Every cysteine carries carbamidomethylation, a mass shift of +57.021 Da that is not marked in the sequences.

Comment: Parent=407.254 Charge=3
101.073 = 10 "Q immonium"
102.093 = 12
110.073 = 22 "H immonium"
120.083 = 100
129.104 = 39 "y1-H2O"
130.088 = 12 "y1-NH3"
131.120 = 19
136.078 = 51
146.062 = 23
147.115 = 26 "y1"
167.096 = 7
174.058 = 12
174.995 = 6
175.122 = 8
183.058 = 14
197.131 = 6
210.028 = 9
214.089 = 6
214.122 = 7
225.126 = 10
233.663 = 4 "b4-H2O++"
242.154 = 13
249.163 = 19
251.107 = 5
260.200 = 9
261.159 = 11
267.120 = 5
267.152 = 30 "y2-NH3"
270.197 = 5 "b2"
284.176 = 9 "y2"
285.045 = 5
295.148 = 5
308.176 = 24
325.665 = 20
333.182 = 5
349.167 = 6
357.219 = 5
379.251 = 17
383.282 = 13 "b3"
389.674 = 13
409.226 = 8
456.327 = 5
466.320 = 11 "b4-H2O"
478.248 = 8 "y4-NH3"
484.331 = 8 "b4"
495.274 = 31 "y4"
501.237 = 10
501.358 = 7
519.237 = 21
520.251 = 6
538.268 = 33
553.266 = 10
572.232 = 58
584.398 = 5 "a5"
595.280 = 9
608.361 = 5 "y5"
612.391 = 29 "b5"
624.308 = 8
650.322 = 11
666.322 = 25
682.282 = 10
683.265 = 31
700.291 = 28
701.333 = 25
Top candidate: RLLTQLPNHK
Est. probability: 99%
Also possible: none found
Modified residues: none; Formula: C54H94N18O14; Calculated mass: 1218.7197 Da; Explained intensity: 26%; Backbone bonds with an ion: 7 of 9; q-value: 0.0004; Observed mass: 1218.740 Da; Stretches of unproven order: R1-L2, P7-N8

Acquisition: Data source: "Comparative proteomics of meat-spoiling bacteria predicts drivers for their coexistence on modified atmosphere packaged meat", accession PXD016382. Sample details: material: bacterial cells; medium: meat simulation medium; time: exponential growth phase. Digestion was done with trypsin. Fragment spectra were generated by HCD and measured on Q Exactive HF-X.